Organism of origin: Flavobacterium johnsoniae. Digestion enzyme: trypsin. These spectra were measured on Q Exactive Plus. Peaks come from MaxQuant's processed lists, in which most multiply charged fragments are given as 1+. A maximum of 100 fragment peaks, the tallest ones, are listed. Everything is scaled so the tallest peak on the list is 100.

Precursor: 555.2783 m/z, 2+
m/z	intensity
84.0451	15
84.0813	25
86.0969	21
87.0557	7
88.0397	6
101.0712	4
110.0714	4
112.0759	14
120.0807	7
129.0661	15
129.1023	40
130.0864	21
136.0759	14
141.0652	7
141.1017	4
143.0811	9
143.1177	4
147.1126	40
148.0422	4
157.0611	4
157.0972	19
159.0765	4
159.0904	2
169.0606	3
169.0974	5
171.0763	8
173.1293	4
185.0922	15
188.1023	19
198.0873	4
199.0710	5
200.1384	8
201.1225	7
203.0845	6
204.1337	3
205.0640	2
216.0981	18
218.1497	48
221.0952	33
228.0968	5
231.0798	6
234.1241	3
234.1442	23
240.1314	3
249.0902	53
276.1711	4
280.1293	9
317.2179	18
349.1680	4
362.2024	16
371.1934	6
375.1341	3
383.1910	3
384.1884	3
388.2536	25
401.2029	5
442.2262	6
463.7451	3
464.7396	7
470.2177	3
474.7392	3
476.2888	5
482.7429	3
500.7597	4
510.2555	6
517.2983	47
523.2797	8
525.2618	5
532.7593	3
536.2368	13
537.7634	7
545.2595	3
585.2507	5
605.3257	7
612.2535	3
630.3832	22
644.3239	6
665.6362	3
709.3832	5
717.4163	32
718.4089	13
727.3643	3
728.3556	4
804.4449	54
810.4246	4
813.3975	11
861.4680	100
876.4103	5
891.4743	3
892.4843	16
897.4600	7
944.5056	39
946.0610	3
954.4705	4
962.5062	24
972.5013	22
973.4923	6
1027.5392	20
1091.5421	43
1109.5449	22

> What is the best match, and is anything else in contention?
M(+15.99)TGSSIEAVAK [high]

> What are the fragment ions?
147.1126: y1; 218.1497: y2; 317.2179: y3; 388.2536: y4; 517.2983: y5; 630.3832: y6; 717.4163: y7; 804.4449: y8; 861.4680: y9; 962.5062: y10; 249.0902: b2; 129.1023: y1-H2O; 130.0864: y1-NH3; 200.1384: y2-H2O; 201.1225: y2-NH3; 944.5056: y10-H2O; 185.0922: b2-CH4SO; 231.0798: b2-H2O; 375.1341: b4-H2O; 221.0952: a2; 523.2797: prec-CH4SO 2+; 1109.5449: prec; 141.0652: internal TG-H2O; 159.0765: internal TG; 371.1934: internal EAVA; 401.2029: internal SIEA; 84.0451: E-H2O immonium; 84.0813: K-NH3 immonium; 86.0969: L/I immonium

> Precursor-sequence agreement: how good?
m/z (calc) = 555.2790; error = -1.2 ppm.

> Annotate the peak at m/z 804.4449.
The peak at m/z 804.4449 is y8: the last 8 residues (SSIEAVAK), charge 1+.